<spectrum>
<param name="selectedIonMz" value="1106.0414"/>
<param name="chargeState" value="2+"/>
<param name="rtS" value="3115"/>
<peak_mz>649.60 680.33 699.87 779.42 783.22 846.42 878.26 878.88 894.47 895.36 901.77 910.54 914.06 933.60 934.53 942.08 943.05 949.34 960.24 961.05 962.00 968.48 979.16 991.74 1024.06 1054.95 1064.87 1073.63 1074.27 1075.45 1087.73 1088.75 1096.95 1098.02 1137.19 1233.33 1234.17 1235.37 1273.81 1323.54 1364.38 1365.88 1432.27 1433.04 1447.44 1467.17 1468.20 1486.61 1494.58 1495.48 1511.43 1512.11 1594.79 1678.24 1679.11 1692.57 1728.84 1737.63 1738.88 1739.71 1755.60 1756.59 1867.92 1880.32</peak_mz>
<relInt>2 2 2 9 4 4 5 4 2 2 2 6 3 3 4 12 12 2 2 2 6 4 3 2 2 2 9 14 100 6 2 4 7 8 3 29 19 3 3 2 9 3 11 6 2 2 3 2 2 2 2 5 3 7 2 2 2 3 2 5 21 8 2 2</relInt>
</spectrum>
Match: [-17.0265]-QTDKPFM[+15.9949]MPIEDVFSITGR
Confidence: 80%
Lower-ranked matches: [-17.0265]-QTDKPFMM[+15.9949]PIEDVFSITGR (prob. 15%)
Source protein: Elongation factor Tu (tuf, A0A2T5IP87) | Protein positions: 206-224 | Precursor neutral mass: 2210.068 Da
Labelled peaks (best match):
* 680.33 = y6
* 779.42 = y7
* 894.47 = y8
* 1233.33 = y11
* 1364.38 = y12
* 1755.60 = y15
* 878.26 = y15++
* 1432.27 = b12
* 960.24 = b8-H2O
* 1096.95 = p-H2O++
* 1234.17 = y11 isotope
* 1756.59 = y15 isotope

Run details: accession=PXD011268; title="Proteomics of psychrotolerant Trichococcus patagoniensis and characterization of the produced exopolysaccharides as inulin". This sample is of Trichococcus patagoniensis origin. Protein cleavage by trypsin. Measured on LTQ Orbitrap (CID). Fragments were measured at unit resolution, so match them within 0.5 m/z.